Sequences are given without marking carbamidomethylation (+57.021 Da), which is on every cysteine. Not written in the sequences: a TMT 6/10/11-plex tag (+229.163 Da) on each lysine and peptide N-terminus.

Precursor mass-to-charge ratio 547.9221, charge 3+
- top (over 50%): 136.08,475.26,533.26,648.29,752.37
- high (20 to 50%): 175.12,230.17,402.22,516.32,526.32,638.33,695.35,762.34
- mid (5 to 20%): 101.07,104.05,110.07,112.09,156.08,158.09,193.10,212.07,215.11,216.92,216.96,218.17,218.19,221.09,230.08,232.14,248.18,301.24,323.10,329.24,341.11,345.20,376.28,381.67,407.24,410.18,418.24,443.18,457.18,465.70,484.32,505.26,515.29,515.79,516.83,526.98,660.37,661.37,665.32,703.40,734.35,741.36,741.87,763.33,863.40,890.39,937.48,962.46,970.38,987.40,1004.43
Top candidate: DGMDNQGGYGSVGR (firm)
Chemical formula: C63[13C]4H105N20[15N]O25S | Calculated mass: 1640.7416 Da | Explained intensity: 67% | Bonds covered: 12 of 13 | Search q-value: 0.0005 | From protein: Heterogeneous nuclear ribonucleoprotein H3 (Hnrnph3, D4ABK7) | Species: Rattus norvegicus | Observed mass: 1640.744 Da | Order not fixed by the main ion series: S11-V12
Peak assignments: 101.07: imm(Q), 104.05: imm(M), 112.09: imm(R-NH3), 136.08: imm(Y), 158.09: y1-NH3, 175.12: y1, 193.10: internal GY-CO, 215.11: y2-NH3, 221.09: internal GY, 230.08: internal DN, 230.17: tag ion, 232.14: y2, 345.20: b1, 402.22: b2, 418.24: y4, 475.26: y5, 505.26: a3, 533.26: b3, 638.33: y6, 648.29: b4, 695.35: y7, 734.35: y8-H2O, 752.37: y8, 762.34: b5, 863.40: y9-NH3, 890.39: b6, 987.40: b8-NH3, 1004.43: b8

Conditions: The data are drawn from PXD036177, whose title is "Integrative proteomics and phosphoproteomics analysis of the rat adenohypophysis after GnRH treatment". Sample organism: Rattus norvegicus. Conditions of this sample: material: adenohypophysis; multiplexed conditions: negative control and GnRH (gonadorelin) treated. Proteins were proteolysed with trypsin. Peptides were fragmented with HCD and the spectra were recorded on Q Exactive HF.